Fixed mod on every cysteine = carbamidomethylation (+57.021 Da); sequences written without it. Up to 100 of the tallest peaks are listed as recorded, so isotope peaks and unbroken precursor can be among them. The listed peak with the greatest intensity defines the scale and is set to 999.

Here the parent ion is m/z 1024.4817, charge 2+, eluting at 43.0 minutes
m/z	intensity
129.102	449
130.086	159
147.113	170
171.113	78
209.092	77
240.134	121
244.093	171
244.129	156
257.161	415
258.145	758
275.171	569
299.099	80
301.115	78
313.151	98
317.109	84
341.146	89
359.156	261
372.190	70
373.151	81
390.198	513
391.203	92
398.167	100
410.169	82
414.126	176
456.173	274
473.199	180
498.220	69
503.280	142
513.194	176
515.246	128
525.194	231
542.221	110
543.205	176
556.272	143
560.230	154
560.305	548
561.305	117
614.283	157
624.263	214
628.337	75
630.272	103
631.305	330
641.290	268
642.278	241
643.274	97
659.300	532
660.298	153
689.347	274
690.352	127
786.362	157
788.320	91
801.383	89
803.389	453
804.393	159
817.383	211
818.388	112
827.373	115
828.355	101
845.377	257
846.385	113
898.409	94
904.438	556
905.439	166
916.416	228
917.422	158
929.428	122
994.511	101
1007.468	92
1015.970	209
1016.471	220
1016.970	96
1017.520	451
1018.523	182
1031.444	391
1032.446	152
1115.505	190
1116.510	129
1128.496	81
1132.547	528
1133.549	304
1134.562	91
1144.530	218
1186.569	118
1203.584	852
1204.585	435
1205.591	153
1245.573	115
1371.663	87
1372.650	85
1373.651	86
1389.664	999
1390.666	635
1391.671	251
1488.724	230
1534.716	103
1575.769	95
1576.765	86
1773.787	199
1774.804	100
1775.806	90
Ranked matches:
1. KDDNSVWADLTNEGLDQK, very strong, 99%
Modified residues: none
Chemical formula: C86H134N24O34
Calculated mass: 2046.9494 Da
Share of listed intensity explained: 86%
Cleavages seen: 16 of 17
From protein: Arginine--tRNA ligase (argS, A0A2G8I9R8)
Location: 385-402
Precursor neutral mass: 2046.949 Da
Fragment annotation: y(1)-H2O 129.102, y(1)-NH3 130.086, y(1) 147.113, internal-GL 171.113, internal-NE 244.093, b(2) 244.129, y(2)-H2O 257.161, y(2)-NH3 258.145, y(2) 275.171, internal-DNS-H2O 299.099, internal-NEG 301.115, internal-DNS 317.109, b(3)-H2O 341.146, b(3) 359.156, y(3)-H2O 372.190, internal-WAD 373.151, y(3) 390.198, y(3) isotope 391.203, b(4)-NH3 456.173, b(4) 473.199, y(4) 503.280, b(5)-H2O 542.221, b(5)-NH3 543.205, b(5) 560.230, y(5) 560.305, y(5) isotope 561.305, b(11)-H2O++ 614.283, a(6) 631.305, b(6)-H2O 641.290, b(6)-NH3 642.278, b(6) 659.300, b(6) isotope 660.298, y(6) 689.347, y(6) isotope 690.352, y(7)-NH3 786.362, y(7) 803.389, y(7) isotope 804.393, a(7) 817.383, a(7) isotope 818.388, b(7)-H2O 827.373, b(7)-NH3 828.355, b(7) 845.377, b(7) isotope 846.385, b(8)-H2O 898.409, y(8) 904.438, y(8) isotope 905.439, b(8) 916.416, b(8) isotope 917.422, precursor-NH3++ 1015.970, precursor-NH3++ isotope 1016.471, precursor-NH3++ 2nd isotope 1016.970, y(9) 1017.520, y(9) isotope 1018.523, b(9) 1031.444, b(9) isotope 1032.446, y(10) 1132.547, y(10) isotope 1133.549, y(10) 2nd isotope 1134.562, b(10) 1144.530, y(11)-NH3 1186.569, y(11) 1203.584, y(11) isotope 1204.585, y(11) 2nd isotope 1205.591, b(11) 1245.573, y(12)-H2O 1371.663, y(12)-NH3 1372.650, y(12)-NH3 isotope 1373.651, y(12) 1389.664, y(12) isotope 1390.666, y(12) 2nd isotope 1391.671, y(13) 1488.724, y(14) 1575.769, y(14) isotope 1576.765, b(16) 1773.787, b(16) isotope 1774.804, b(16) 2nd isotope 1775.806

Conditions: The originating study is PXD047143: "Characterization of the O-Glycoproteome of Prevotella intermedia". Taxon: Prevotella intermedia ATCC 25611 = DSM 20706. Recorded for this sample: strain: ATCC 25611. The digesting enzyme was trypsin. Instrument used: Orbitrap Fusion Lumos.